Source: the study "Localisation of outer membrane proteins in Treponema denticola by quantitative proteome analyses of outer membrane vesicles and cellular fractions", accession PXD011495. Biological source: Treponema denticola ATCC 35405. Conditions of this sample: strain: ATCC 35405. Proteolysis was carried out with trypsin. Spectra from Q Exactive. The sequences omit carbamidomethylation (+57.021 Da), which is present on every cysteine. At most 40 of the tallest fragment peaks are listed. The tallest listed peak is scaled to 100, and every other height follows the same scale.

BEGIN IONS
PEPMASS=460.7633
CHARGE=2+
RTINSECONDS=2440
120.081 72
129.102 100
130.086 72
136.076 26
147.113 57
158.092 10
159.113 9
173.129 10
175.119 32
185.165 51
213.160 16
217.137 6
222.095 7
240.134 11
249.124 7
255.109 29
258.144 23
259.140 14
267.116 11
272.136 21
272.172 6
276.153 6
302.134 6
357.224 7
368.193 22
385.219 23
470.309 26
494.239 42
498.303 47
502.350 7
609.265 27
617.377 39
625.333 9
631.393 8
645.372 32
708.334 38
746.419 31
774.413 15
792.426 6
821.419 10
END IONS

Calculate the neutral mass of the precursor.
The m/z less the proton mass (1.00728), all multiplied by 2, is 919.512 Da.

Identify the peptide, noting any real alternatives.
DRLIFEK
Confidence in the match: fairly confident
Could also be: -

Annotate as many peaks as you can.
120.08: imm(F)
129.10: y1-H2O
130.09: y1-NH3
147.11: y1
255.11: b2-NH3
258.14: y2-H2O
272.14: b2
276.15: y2
357.22: a3
368.19: b3-NH3
385.22: b3
470.31: a4
498.30: b4
617.38: a5
645.37: b5
746.42: a6
774.41: b6